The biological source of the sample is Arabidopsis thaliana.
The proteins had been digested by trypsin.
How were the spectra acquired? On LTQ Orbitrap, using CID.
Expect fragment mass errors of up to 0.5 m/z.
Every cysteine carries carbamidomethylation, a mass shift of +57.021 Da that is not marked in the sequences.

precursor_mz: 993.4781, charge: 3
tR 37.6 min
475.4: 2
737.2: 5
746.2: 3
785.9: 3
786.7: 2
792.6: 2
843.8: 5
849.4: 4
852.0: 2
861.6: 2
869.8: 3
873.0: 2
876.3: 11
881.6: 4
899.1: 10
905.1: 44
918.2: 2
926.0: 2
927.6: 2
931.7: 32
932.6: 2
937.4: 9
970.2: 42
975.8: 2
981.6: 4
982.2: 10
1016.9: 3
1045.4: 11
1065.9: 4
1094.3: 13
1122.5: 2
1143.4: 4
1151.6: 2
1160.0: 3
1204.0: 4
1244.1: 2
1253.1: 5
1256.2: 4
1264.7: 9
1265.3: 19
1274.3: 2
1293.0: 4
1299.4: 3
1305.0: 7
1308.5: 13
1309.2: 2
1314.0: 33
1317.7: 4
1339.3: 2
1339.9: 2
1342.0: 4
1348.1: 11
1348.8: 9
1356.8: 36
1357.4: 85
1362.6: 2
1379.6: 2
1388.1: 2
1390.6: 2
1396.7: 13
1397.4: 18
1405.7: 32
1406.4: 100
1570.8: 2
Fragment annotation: y8 = 849.4, y13 = 1570.8, y13++ = 785.9, y19++ = 1094.3, y22++ +LND = 1265.3, y23++ +P = 1314.0, y23+++ = 876.3, y24++ +S = 1357.4, y25++ +P = 1405.7, y26+++ +P = 970.2, b8 = 792.6, y13-H3PO4++ = 737.2, y19-H3PO4++ = 1045.4, y22-H2O++ = 1256.2, y23-H3PO4++ = 1264.7, y24-H3PO4++ = 1308.5, y24-H2O++ = 1348.1, b19-H3PO4++ = 1016.9, b22-H3PO4++ = 1204.0, b25-H3PO4++ = 1339.3, y24+++ or y25-H3PO4+++ = 905.1, y26-H3PO4+++ or y25+++ = 937.4, y12-H2O or y25-H2O++ = 1396.7
Peptide matches:
1. APPSPLNDAESLSERRS[Phospho]LEIFNPSSGK (confidence 35%)
2. APPSPLNDAES[Phospho]LSERRSLEIFNPSSGK (confidence 30%)
3. APPSPLNDAESLS[Phospho]ERRSLEIFNPSSGK (confidence 20%)
Positional isomers that this scan does not fully resolve.
Neutral mass: 2977.412 Da